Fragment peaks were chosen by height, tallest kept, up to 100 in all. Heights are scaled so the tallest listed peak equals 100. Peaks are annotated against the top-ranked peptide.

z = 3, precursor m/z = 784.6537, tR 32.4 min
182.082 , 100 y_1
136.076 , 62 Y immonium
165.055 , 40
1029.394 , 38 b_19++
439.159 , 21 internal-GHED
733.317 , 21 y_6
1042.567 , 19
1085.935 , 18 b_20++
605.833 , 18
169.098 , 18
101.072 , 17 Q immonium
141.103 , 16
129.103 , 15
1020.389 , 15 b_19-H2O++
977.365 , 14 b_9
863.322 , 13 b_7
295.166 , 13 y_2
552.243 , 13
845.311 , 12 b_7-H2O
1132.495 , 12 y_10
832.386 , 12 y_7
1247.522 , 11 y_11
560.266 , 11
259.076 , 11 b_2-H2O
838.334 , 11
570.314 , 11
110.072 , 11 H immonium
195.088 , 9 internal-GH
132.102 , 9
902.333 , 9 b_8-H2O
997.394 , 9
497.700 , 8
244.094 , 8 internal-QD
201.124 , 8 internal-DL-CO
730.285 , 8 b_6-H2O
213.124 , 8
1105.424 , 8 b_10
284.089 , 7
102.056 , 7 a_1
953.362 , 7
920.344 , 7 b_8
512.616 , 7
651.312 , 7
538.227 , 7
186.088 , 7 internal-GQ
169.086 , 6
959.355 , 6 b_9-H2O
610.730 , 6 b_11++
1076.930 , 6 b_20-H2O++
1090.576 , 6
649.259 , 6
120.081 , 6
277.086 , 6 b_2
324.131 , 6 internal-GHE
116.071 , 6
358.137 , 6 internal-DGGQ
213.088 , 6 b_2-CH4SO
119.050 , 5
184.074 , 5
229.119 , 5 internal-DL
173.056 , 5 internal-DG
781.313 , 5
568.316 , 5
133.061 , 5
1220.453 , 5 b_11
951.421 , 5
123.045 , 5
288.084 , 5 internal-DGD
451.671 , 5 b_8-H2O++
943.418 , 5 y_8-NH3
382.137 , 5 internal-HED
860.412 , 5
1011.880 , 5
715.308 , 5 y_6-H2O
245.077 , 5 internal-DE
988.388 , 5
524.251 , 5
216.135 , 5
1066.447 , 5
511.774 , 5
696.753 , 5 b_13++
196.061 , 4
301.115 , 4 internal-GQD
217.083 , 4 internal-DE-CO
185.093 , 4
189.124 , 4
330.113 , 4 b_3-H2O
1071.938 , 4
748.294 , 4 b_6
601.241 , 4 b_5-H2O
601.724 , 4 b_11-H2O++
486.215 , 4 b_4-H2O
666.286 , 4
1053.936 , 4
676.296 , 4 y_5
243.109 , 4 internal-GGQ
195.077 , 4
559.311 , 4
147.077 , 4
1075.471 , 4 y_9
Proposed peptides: {"EM[+15.9949]ARDEDGGQDGDQVGHEDLY": "99%"}
Modifications: oxidation on M2
Error: +6.3 ppm
Share of listed intensity explained: 62%
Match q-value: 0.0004
Residues whose order the peaks leave open: E1-M2, A3-E6, H17-D19

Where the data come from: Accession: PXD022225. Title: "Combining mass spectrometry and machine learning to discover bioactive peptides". Taxon: Mus musculus. Sample details: material: brain; strain: C57BL/KS; genotype: Lepr db/+; health: lean control; time: age 15 weeks. The samples were not digested with a protease. Fragmentation was done with HCD.